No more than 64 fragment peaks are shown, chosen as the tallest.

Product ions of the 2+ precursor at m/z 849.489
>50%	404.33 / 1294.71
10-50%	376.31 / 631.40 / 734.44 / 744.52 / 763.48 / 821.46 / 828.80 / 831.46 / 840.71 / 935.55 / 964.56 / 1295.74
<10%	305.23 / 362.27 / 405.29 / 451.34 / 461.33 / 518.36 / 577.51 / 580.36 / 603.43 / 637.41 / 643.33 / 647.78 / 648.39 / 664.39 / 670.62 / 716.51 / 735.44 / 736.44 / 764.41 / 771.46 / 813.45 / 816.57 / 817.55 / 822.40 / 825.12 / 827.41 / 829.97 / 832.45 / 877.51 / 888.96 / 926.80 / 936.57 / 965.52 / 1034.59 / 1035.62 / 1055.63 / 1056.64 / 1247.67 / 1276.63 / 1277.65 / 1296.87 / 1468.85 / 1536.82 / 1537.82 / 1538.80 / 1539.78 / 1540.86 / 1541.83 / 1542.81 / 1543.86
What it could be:
#1 (+304.21)-VPYVNSPGEK(+304.21) | 0.99
Molecular formula: C65[13C]14H126N14[15N]4O22
Share of listed intensity explained: 63%
Bond coverage: 8 of 9
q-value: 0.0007
Neutral mass: 1696.963 Da
Assignments: 376.31 (a(1)); 404.33 (b(1)); 405.29 (b(1)+i); 451.34 (y(1)); 580.36 (y(2)); 637.41 (y(3)); 647.78 (y(9)(2+)); 664.39 (b(3)); 716.51 (y(4)-H2O); 734.44 (y(4)); 763.48 (b(4)); 764.41 (b(4)+i); 821.46 (y(5)); 822.40 (y(5)+i); 840.71 (precursor-H2O(2+)); 877.51 (b(5)); 935.55 (y(6)); 964.56 (b(6)); 965.52 (b(6)+i); 1034.59 (y(7)); 1035.62 (y(7)+i); 1247.67 (b(9)); 1276.63 (y(9)-H2O); 1277.65 (y(9)-NH3); 1294.71 (y(9)); 1295.74 (y(9)+i)

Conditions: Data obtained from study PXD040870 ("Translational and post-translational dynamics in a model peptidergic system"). The biological source of the sample is Rattus norvegicus. Cleaved with trypsin. MS2 spectra: CID, acquired on Orbitrap Fusion Lumos. Fragment tolerance: 0.5 m/z.